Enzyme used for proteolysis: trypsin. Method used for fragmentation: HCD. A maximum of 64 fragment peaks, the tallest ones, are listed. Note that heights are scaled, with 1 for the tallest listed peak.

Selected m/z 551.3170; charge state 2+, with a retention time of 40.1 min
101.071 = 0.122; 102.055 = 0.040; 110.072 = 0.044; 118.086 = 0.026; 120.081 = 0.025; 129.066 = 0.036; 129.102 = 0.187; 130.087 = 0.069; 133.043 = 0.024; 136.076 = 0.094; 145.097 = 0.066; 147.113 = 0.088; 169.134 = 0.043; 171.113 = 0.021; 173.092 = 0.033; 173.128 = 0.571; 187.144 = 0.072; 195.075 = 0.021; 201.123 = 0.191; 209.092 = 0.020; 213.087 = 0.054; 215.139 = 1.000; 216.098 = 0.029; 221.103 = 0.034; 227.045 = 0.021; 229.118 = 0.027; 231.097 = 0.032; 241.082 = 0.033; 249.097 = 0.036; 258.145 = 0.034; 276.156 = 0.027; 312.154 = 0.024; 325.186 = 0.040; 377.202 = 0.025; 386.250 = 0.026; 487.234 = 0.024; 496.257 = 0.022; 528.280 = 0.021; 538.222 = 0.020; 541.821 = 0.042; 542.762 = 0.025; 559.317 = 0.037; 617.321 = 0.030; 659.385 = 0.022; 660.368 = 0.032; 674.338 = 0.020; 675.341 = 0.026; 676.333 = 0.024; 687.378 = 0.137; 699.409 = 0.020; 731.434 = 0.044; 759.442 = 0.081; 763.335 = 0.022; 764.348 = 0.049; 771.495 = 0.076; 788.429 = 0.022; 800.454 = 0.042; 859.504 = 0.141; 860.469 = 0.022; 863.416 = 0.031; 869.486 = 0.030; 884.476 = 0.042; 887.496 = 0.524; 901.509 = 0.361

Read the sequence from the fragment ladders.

Precursor m/z 551.3170, charge 2+, neutral mass 1100.619 Da.

From a start of water plus a proton (19.018), the y ions read from the C-terminal end:
y1 118.086: +99.068 = V
y2 215.139: +97.053 = P
y 699.409: +484.270 = residues not identified by this step
y 800.454: +101.045 = T
y 901.509: +101.055 = T
How far from the last y ion to MH+? 200.12 = possibly L/I + S, or T + V

Series: b; read from: N-terminus; start: a proton (1.007):
b2 201.123: +200.116 = possibly L/I + S, or T + V
b 559.317: +358.194 = residues not identified by this step
b 660.368: +101.051 = T
b 759.442: +99.074 = V
b 887.496: +128.054 = Q
Remainder from the last b ion to MH+ minus water: 196.12 = possibly P + V

From b 559.317, y 699.409 and the neutral mass: 156.09 = R

Sequence with mass gaps: (200.116 Da)TTRTVQPV.

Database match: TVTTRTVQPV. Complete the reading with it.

The gap of 200.116 is TV, calculated 200.116.
Total: 1100.619 Da calculated, 1100.619 Da from the precursor.

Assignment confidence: almost certain, 99%
Peak annotations: {"imm. Q": 101.071, "y1": 118.086, "a2": 173.128, "b2": 201.123, "y2": 215.139, "y3-H2O": 325.186, "b5": 559.317, "b6": 660.368, "y6": 699.409, "b7": 759.442, "y7": 800.454, "a8": 859.504, "b8-H2O": 869.486, "y8-NH3": 884.476, "b8": 887.496, "y8": 901.509}